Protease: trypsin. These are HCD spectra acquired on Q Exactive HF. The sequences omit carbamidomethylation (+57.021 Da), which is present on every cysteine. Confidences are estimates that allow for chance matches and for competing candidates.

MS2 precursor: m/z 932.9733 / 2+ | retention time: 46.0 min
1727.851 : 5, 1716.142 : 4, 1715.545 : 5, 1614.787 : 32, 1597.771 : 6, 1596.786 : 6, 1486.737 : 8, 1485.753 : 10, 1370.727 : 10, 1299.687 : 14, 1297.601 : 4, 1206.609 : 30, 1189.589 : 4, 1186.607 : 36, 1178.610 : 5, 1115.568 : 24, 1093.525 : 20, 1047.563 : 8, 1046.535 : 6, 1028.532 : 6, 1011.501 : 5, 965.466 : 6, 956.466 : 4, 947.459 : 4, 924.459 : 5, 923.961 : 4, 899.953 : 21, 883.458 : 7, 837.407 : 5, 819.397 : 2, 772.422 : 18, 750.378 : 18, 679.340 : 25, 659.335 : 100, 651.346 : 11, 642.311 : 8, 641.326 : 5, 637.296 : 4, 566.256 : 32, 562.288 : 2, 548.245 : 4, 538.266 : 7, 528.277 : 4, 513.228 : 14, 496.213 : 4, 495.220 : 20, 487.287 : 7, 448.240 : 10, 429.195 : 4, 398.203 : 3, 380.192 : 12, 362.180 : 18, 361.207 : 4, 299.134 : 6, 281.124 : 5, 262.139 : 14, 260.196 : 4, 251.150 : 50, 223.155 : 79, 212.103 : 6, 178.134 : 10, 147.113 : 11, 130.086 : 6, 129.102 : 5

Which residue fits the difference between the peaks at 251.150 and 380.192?
The gap comes to 129.042. The residue that fits is glutamate (E), residue mass 129.043.

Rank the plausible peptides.
HIEDAIASQQLPNSVDK - 99%

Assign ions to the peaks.
y1-H2O 129.102
y1-NH3 130.086
y1 147.113
int. PN 212.103
a2 223.155
b2 251.150
y2 262.139
int. PNS-H2O 281.124
int. PNS 299.134
y3 361.207
b3-H2O 362.180
b3 380.192
int. PNSV 398.203
int. IEDA 429.195
y4 448.240
b4 495.220
int. PNSVD 513.228
b10-H2O(2+) 538.266
b5-H2O 548.245
y5 562.288
b5 566.256
y6-H2O 641.326
y6-NH3 642.311
a6 651.346
y6 659.335
b6 679.340
b7 750.378
y7 772.422
b8-H2O 819.397
b8 837.407
y8-NH3 883.458
p-H2O(2+) 923.961
p-NH3(2+) 924.459
b9-H2O 947.459
b9 965.466
y9-NH3 1011.501
y9 1028.532
b10 1093.525
y10 1115.568
a11 1178.610
y11 1186.607
b11-NH3 1189.589
b11 1206.609
y12 1299.687
y13 1370.727
y14 1485.753
b14-H2O 1486.737
y15-H2O 1596.786
y15-NH3 1597.771
y15 1614.787

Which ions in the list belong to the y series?
y1, y2, y3, y4, y5, y6, y7, y9, y10, y11, y12, y13, y14 and y15.

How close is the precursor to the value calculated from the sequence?
By calculation the m/z is 932.9736, which means an error of -0.3 ppm.

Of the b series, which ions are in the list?
b2, b3, b4, b5, b6, b7, b8, b9, b10 and b11.